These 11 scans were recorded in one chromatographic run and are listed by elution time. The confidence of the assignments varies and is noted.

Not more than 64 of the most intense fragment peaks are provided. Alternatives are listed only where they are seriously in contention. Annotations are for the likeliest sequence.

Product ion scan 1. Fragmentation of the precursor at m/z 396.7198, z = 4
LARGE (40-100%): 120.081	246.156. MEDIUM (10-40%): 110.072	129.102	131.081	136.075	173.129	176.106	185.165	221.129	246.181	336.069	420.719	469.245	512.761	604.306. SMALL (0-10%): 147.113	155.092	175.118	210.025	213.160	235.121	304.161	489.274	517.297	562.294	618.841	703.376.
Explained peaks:
175.12  y1 +R
246.16  y2 +A
489.27  y4 +KD
604.31  y5 +N(deam)
703.38  y6 +V
420.72  y7²⁺ +H
469.25  y8²⁺ +P
512.76  y9²⁺ +S
562.29  y10²⁺ +V
618.84  y11²⁺ +L
221.13  a2
185.17  int VL-CO
213.16  int VL
235.12  int PH
110.07  Imm-H
120.08  Imm-F
Likeliest peptide: FTVLVSPHVN(deam)KDAR
Conf.: 95%
Could also be: none

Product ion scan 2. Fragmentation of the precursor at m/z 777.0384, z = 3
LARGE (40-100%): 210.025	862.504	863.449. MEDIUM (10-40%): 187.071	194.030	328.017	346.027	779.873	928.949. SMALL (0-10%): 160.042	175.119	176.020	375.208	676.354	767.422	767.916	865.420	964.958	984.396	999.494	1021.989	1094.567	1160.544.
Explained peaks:
175.12  y1 +R
999.49  y10
779.87  y15²⁺
928.95  y19²⁺
1021.99  y21²⁺ +DA
187.07  b2 +GE
Likeliest peptide: GEVDAGAAVHIGDHPGDDIAGAQR picked at isotope +1
Conf.: 90%
Could also be: none

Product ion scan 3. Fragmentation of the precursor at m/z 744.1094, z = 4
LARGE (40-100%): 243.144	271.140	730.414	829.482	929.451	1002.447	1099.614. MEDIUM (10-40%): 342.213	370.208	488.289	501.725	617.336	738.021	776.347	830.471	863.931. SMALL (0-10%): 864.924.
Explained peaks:
776.35  y7
1002.45  y9 +PE
501.73  y9²⁺
863.93  b15²⁺
929.45  b16²⁺ +M
Likeliest peptide: YTEHAIQAIADRQTQMLPEGETDQAR picked at isotope +1
Conf.: 60%
Could also be: none

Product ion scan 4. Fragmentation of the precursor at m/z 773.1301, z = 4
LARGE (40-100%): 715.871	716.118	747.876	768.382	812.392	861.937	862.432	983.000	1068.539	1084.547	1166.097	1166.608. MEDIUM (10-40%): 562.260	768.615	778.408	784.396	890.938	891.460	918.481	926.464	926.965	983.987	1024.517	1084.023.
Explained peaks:
862.43  y14²⁺
890.94  y15²⁺ +G
926.46  y16²⁺ +A
983.00  y17²⁺ +L
1084.02  y19²⁺ +SD
784.40  b7
562.26  b10²⁺ +HSD
768.38  p-NH3⁴⁺
926.97  y16²⁺ 13C
Likeliest peptide: HGAYLIEHSDLAGFSREDQQMMALLVR picked at isotope +2
Conf.: 45%
Could also be: HGAYLIEHSDLAGFSRDEQQMMALLVR picked at isotope +2 (15%)
More than one sequence is compatible with the scan.

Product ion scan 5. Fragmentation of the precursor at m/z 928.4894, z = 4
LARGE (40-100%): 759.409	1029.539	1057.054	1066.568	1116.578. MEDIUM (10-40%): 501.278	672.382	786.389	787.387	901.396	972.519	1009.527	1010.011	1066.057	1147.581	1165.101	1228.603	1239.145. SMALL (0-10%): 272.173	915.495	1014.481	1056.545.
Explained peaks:
672.38  y7
759.41  y8 +S
915.50  y10 +GV
972.52  y11 +G
1029.54  y12 +G
1116.58  y13 +S
1009.53  b17²⁺
1066.06  b18²⁺ +I
1147.58  b19²⁺ +Y
1057.05  b18-H2O²⁺
1239.15  b21-NH3²⁺
Likeliest peptide: M(ox)VVRQPLELTESVEKFDIYVTVSGGGVSGQAGAIR picked at isotope +2
Conf.: 90%
Could also be: none

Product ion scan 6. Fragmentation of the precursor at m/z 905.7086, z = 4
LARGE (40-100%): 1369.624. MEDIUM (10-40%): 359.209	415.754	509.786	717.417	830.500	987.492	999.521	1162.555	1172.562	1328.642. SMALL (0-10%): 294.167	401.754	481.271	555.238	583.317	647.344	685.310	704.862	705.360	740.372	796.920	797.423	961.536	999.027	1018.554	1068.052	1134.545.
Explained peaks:
294.17  b2 +HR
717.42  b7
359.21  b7²⁺
830.50  b8 +I
415.75  b8²⁺
961.54  b9 +M
481.27  b9²⁺
1018.55  b10 +G
509.79  b10²⁺
583.32  b11²⁺ +F
647.34  b12²⁺ +Q
704.86  b13²⁺ +D
740.37  b14²⁺ +A
796.92  b15²⁺ +L
999.03  b18²⁺ +YLQ
705.36  b13²⁺ 13C
797.42  b15²⁺ 13C
999.52  b18²⁺ 13C
Likeliest peptide: HRPVGLGIMGFQDALYLQHIAYGSDAAVEFADR picked at isotope +2
Conf.: 85%
Could also be: none

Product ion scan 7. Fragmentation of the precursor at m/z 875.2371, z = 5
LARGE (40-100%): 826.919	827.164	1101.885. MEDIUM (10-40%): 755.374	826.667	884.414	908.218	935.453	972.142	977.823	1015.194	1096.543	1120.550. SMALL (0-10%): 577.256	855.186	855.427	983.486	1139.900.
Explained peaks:
755.37  y7
884.41  y8 +E
983.49  y9 +V
1120.55  y10 +H
1015.19  y28³⁺
1101.89  y30³⁺ +PY
577.26  b5
Likeliest peptide: LDANYFQTLPYLQNFNEGKGTHLETVVGVHVEPFGGYSK picked at isotope +3
Conf.: 30%
Could also be: LDANYFQTLPYLQNFNEGKGTHLDTVIGVHVEPFGGYSK picked at isotope +3 (10%); LDANYFQTLPYLQN(deam)FNEGKGTHLETVVGVHVEPFGGYSK picked at isotope +2 (5%); LDANYFQTLPYLQNFN(deam)EGKGTHLETVVGVHVEPFGGYSK picked at isotope +2 (5%)

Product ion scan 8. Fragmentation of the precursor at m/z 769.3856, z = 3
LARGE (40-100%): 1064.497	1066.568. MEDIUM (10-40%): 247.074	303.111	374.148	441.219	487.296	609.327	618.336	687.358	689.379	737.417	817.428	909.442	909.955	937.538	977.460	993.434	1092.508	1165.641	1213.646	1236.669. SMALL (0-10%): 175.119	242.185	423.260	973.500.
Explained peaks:
423.26  y3 +YLK
609.33  y5 +AD
737.42  y6 +K
937.54  y8 +SI
1066.57  y9 +E
1213.65  y10 +F
909.44  y16²⁺
973.50  y17²⁺ +K
247.07  b2 +MD
993.43  b9
1092.51  b10 +V
242.19  y2-H2O
Likeliest peptide: MDLKGFDEGVFESIKADYLK picked at isotope +1
Conf.: 99%
Could also be: none

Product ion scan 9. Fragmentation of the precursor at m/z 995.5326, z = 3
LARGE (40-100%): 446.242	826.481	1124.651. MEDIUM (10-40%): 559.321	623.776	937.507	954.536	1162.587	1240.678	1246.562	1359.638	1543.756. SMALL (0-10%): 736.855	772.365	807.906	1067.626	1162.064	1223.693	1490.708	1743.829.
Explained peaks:
1246.56  b11
623.78  b11²⁺
1359.64  b12 +I
1543.76  b14 +IA
Likeliest peptide: AHEHIEGEELTIIAC(cam)GITVHAALAAARK picked at isotope +3
Conf.: 25%
Could also be: LLEKQLEQLQAKAASAAGDDLSASALDVK picked at isotope +1 (20%)
More than one sequence is compatible with the scan.

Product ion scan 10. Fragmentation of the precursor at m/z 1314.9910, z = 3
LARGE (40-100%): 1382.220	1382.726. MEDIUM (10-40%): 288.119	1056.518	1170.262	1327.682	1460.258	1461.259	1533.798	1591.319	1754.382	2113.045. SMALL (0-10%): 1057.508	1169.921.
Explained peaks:
1056.52  y17²⁺
1382.22  y24²⁺
1460.26  y26²⁺ +GV
1533.80  y27²⁺ +F
1591.32  y28²⁺ +N(deam)
288.12  b3 +SEA
1382.73  y24²⁺ 13C
Likeliest peptide: SEAFPTEN(deam)FGVPLAGSLIPWIDKELPNGQSREEWK
Conf.: 20%
Could also be: SEAFPTENFGVPLAGSLIPWIDKELPNGQSREEWK picked at isotope +1 (15%)

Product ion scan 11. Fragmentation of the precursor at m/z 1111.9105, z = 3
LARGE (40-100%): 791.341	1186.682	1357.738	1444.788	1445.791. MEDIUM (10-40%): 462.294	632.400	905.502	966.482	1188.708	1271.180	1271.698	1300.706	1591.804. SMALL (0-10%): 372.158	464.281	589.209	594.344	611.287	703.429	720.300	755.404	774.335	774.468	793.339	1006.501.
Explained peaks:
462.29  y4
632.40  y6 +GL
703.43  y7 +A
774.47  y8 +A
905.50  y9 +M
1186.68  y12 +PLA
1300.71  y13 +N
1357.74  y14 +G
1444.79  y15 +S
1271.18  y26²⁺
720.30  b6
791.34  b7 +A
372.16  b3-H2O
589.21  b5-H2O
464.28  int PLGPV
1445.79  y15 13C
Likeliest peptide: EIM(ox)GC(cam)IAPLGPVYQAGTLSGNPLAMAAGLTTLK picked at isotope +2
Conf.: 90%
Could also be: none

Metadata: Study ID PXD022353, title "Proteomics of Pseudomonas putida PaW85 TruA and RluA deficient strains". The material is from Pseudomonas putida KT2440. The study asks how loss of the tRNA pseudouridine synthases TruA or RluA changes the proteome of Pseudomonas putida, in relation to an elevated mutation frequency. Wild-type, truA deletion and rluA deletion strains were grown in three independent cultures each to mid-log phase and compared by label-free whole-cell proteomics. Sample conditions: strain: PaW85 (KT2440 isogenic); material: whole cells; genotype: truA deletion; medium: M9 glucose + casamino acids; time: mid-log phase. Peptides were produced with trypsin as the protease. Data were collected on LTQ Orbitrap XL.